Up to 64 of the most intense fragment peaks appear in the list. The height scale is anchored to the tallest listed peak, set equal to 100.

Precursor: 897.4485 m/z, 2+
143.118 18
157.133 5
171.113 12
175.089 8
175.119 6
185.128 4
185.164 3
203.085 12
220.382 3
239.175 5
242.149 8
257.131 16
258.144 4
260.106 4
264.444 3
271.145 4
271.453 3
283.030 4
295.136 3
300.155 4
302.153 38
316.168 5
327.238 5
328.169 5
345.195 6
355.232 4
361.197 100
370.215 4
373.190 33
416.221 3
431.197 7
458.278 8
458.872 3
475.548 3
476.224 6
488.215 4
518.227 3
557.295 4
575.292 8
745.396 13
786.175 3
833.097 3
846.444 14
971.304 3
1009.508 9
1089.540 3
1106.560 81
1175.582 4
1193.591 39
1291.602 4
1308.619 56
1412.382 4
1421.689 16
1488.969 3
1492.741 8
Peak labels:
- 175.119: y1 +R
- 361.197: y2 +W
- 476.224: y3 +D
- 575.292: y4 +V
- 745.396: y6 +GI
- 846.444: y7 +T
- 1009.508: y8 +Y
- 1106.560: y9 +P
- 1193.591: y10 +S
- 1308.619: y11 +D
- 1492.741: y13 +AL
- 171.113: b2 +GI
- 302.153: b3 +M
- 373.190: b4 +A
- 1089.540: y9-NH3
- 1175.582: y10-H2O
- 1291.602: y11-NH3
- 143.118: a2
- 345.195: a4
- 157.133: AL-CO internal
- 175.089: MA-CO internal
- 185.128: AL internal
- 203.085: MA internal
- 300.155: ALD internal
- 316.168: IMA internal
- 431.197: MALD internal
Match: GIMALDSPYTGIVDWR [secure, 99%]
Intensity explained: 79%
From protein: L-2-hydroxyglutarate dehydrogenase, mitochondrial (L2HGDH, A0A671X3U8)
Organism: Sparus aurata
Precursor neutral mass: 1792.882 Da
Order not fixed by the main ion series: G1-I2, G11-I12

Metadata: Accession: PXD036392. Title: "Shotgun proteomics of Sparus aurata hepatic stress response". The analysed material came from Sparus aurata. The sample: material: liver; trial: net handling; time: 45 days. Protein cleavage by trypsin. Acquisition was done on Q Exactive.